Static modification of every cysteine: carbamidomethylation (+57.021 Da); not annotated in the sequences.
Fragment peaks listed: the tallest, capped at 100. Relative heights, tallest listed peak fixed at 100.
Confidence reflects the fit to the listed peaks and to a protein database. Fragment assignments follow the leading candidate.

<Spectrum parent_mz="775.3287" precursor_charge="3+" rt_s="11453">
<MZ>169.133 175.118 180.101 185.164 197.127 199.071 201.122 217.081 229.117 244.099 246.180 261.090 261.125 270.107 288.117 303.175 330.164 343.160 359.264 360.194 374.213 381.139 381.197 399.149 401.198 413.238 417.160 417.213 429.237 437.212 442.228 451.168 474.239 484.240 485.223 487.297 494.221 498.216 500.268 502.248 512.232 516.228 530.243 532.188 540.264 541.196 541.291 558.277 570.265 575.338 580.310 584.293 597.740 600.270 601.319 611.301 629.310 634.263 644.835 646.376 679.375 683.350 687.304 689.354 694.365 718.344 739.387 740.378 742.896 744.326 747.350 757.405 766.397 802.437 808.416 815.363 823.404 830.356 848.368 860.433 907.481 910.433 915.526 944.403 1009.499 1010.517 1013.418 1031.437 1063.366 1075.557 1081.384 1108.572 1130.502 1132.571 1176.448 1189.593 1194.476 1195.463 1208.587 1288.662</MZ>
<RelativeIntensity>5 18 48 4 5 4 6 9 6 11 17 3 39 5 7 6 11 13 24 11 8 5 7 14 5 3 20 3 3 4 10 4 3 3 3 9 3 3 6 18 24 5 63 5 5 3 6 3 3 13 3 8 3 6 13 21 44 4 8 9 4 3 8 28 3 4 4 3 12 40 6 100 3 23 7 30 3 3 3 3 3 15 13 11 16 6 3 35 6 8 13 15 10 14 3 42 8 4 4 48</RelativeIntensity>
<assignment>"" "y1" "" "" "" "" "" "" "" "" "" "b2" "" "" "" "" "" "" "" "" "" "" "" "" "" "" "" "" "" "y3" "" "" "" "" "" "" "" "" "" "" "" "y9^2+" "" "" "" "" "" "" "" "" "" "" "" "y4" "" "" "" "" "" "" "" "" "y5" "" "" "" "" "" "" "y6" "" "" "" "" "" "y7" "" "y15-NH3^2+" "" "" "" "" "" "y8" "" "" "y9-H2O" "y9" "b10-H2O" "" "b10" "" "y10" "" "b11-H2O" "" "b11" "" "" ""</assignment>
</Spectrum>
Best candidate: METTQGDCSALVSEAGSYFDR
Estimated confidence: 0.99
Close rivals: -
Elemental formula: C95H146N26O38S2 | Calculated mass: 2322.9733 Da | Mass error: -3.9 ppm | Cleavages seen: 11 of 20 | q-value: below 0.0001 | Precursor neutral mass: 2322.964 Da | Stretches of unproven order: M1-E2, T3-A10, F19-D20
Probably mixed in: LM(ox)VGGCLLSDLAQR [z=2] - b2 (261.125), y2 (303.175), b3 (360.194), y3 (374.213), b4 (417.213), y4 (487.297), b6 (634.263), y6 (689.354), b7 (747.350), y7 (802.437), b8 (860.433), y8 (915.526), y10 (1132.571), y11 (1189.593), y12 (1288.662)

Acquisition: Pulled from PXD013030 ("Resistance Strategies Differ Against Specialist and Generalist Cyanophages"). Conditions of this sample: organism: Synechococcus; treatment: cyanophage infection. The enzyme used for digestion was trypsin. Which instrument and fragmentation? Q Exactive and HCD.